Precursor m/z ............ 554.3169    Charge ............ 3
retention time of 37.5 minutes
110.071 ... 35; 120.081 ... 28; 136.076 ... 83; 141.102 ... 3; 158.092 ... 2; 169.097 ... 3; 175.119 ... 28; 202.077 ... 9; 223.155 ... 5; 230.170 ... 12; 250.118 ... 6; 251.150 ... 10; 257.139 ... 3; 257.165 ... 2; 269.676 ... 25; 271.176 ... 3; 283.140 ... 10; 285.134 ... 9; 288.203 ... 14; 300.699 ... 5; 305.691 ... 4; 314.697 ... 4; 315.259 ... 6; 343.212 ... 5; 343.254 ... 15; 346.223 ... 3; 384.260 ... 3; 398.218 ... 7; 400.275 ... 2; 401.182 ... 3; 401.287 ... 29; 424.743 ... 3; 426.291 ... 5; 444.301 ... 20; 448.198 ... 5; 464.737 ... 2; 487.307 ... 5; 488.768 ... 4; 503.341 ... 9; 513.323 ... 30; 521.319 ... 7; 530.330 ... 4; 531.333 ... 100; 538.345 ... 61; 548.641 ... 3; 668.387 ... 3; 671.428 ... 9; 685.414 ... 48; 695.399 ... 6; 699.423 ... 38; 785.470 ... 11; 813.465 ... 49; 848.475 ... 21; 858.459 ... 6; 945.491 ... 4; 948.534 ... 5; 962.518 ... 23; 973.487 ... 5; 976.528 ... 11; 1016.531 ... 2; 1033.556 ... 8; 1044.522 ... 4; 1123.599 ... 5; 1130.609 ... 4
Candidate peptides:
* [TMT6plex]-ITSPANYFHLLR, probability 0.99
Mods: a TMT 6/10/11-plex tag on the N-terminus | Elemental formula: C75[13C]4H122N19[15N]O19 | Calculated mass: 1659.9300 Da | Matched intensity: 92% | Bonds covered: 11 of 11 | Peptide ends: one end was not made by the enzyme | Residues the ladder does not order: none
Fragment ions:
110.071,H immonium
120.081,F immonium
136.076,Y immonium
141.102,int(PA-CO)
158.092,y1-NH3
169.097,int(PA)
175.119,y1
223.155,int(HL-CO)
230.170,tag ion
251.150,int(HL)
257.139,int(FH-CO)
269.676,y4^2
271.176,y2-NH3
283.140,int(PAN)
285.134,int(FH)
288.203,y2
315.259,a1
343.212,y5^2
343.254,b1
384.260,y3-NH3
398.218,int(FHL)
401.287,y3
424.743,y6^2
426.291,b2-H2O
444.301,b2
448.198,int(YFH)
503.341,a3
513.323,b3-H2O
521.319,y4-NH3
531.333,b3
538.345,y4
548.641,p-NH3^3
668.387,y5-NH3
671.428,a5
685.414,y5
699.423,b5
785.470,a6
813.465,b6
848.475,y6
945.491,y7-NH3
948.534,a7
962.518,y7
976.528,b7
1016.531,y8-NH3
1033.556,y8
1123.599,b8
1130.609,y9

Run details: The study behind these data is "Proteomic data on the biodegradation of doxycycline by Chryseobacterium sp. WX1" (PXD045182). Species sampled: Chryseobacterium sp. P567. The peptides result from digestion with trypsin. Measured on Orbitrap Exploris 480 (HCD).